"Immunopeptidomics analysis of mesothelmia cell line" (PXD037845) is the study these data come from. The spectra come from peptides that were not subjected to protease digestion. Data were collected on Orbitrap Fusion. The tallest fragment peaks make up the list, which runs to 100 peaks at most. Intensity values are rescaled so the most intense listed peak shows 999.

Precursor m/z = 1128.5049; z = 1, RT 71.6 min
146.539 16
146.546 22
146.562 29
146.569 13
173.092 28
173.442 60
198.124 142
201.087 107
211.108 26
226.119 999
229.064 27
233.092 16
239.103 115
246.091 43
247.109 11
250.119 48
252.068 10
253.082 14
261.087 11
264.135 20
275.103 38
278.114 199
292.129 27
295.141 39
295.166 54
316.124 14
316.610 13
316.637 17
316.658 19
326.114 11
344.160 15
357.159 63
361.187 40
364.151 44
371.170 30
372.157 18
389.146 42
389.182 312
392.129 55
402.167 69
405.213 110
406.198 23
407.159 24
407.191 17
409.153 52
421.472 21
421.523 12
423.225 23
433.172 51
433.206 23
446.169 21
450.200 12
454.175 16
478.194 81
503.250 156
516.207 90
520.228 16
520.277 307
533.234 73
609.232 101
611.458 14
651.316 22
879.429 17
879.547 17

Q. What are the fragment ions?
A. y2 295.166, y3 423.225, y4 520.277, y5 651.316, b2 201.087, b3 364.151, b4 478.194, b5 609.232, y3-H2O 405.213, y4-NH3 503.250, a2 173.092, a4 450.200, MPQ internal 357.159, EYN-H2O internal 389.146, PQY internal 389.182, EYN internal 407.159, YNM internal 409.153

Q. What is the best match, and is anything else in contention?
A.
  AEYNMPQYI | almost certain